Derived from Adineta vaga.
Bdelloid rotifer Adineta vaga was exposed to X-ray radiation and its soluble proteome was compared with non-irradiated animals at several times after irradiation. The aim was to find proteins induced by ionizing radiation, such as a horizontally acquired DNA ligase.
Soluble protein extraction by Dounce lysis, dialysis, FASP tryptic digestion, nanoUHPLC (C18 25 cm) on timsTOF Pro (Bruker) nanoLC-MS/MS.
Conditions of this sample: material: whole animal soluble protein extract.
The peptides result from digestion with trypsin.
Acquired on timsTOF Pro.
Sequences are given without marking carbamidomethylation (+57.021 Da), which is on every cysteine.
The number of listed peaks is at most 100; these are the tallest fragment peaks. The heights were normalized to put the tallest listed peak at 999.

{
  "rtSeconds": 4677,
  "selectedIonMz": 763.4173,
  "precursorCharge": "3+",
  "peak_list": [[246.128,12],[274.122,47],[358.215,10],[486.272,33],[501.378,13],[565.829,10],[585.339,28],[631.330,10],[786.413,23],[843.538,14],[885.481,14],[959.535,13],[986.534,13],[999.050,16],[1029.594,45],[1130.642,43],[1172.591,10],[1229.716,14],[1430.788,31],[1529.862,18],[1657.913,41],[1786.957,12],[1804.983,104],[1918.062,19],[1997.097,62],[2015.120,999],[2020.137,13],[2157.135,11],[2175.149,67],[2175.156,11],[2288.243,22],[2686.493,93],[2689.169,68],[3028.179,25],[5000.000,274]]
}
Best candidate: LCPIFQVSNVTGENLDLLKK, 99%
PTMs: only the fixed ones | Elemental formula: C102H170N26O31S | Mass error: +2.4 ppm | Explained intensity: 76% | Cleavages seen: 12 of 19 | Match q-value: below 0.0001 | Neutral mass: 2287.230 Da
Identified fragments: a(2) = 246.128, b(2) = 274.122, int(PIF) = 358.215, int(PIFQ) = 486.272, y(4) = 501.378, y(10)^2 = 565.829, int(PIFQV) = 585.339, b(5) = 631.330, y(7) = 843.538, y(17)^2 = 959.535, y(18)-H2O^2 = 999.050, y(9) = 1029.594, y(10) = 1130.642, y(11) = 1229.716, y(13) = 1430.788, y(14) = 1529.862, y(15) = 1657.913, y(16)-H2O = 1786.957, y(16) = 1804.983, y(17) = 1918.062, y(18)-H2O = 1997.097, y(18) = 2015.120, y(19)-H2O = 2157.135, y(19) = 2175.149, prec = 2288.243